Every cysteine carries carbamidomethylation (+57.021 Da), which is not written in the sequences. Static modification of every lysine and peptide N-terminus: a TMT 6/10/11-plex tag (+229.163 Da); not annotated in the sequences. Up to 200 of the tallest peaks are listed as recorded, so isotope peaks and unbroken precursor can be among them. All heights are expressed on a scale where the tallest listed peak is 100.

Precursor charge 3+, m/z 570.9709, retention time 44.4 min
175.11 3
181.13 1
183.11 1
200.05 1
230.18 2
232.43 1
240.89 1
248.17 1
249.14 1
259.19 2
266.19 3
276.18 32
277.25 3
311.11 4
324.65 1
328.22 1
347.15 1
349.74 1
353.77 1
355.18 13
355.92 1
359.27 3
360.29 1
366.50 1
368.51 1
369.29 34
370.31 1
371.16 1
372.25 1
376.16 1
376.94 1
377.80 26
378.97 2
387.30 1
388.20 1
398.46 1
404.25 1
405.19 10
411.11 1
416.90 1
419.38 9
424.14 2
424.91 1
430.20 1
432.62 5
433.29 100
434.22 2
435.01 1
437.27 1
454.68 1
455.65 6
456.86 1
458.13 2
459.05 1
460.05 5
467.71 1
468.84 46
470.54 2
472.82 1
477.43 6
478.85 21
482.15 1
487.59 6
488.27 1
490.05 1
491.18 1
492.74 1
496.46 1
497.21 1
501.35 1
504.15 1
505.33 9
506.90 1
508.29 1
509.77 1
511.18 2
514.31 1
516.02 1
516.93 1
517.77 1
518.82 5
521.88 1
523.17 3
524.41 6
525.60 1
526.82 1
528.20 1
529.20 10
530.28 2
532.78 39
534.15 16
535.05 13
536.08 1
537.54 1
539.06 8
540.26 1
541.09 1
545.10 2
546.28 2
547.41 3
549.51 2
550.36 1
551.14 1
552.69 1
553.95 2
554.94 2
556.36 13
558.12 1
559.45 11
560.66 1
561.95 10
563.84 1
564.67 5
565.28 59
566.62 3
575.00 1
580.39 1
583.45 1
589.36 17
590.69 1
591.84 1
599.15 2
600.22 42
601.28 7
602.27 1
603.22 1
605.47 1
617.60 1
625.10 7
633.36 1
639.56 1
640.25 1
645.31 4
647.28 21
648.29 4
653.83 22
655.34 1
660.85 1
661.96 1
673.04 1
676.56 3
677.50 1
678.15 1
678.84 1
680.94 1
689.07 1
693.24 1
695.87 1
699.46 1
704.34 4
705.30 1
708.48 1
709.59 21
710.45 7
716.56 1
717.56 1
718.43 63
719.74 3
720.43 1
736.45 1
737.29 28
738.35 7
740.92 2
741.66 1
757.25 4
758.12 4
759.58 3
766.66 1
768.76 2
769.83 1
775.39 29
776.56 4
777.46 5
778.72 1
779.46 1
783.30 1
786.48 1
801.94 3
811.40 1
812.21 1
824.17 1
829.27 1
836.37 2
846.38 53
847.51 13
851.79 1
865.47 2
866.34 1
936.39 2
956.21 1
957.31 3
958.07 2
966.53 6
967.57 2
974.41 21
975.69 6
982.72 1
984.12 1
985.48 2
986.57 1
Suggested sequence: EVAAHQAQLEETR, probability 99%
Calculated mass: 1709.8900 Da
Precursor error: +0.5 ppm
Protein match: Trichohyalin-plectin-homology domain-containing protein (PAPYR_1412, A0ABQ8USV3)
Organism: Paratrimastix pyriformis
Precursor neutral mass: 1709.891 Da
Peak identities: y1 (175.11) | y2 (276.18) | b1 (359.27) | b1 iso1 (360.29) | b5^2 (369.29) | y3 (405.19) | b6^2 (433.29) | b2 (458.13) | b2 iso1 (459.05) | b7^2 (468.84) | y8-H2O^2 (478.85) | b3 (529.20) | b3 iso1 (530.28) | b8^2 (532.78) | y4 (534.15) | y9^2 (556.36) | parent-H2O^3 (565.28) | b9^2 (589.36) | b4 (600.22) | b4 iso1 (601.28) | y5 (647.28) | y5 iso1 (648.29) | b10^2 (653.83) | b11^2 (718.43) | b5 (737.29) | b5 iso1 (738.35) | y6 (775.39) | y6 iso1 (776.56) | y7 (846.38) | y7 iso1 (847.51) | b6 (865.47) | b6 iso1 (866.34) | b7 (936.39) | y8 (974.41)

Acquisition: The sample comes from Paratrimastix pyriformis. Conditions of this sample: material: cells; tmt channels: differential centrifugation subcellular fractions (LOPIT). Cleaved with trypsin. These are CID spectra acquired on Orbitrap Fusion. Fragment m/z values are accurate only to about 0.5.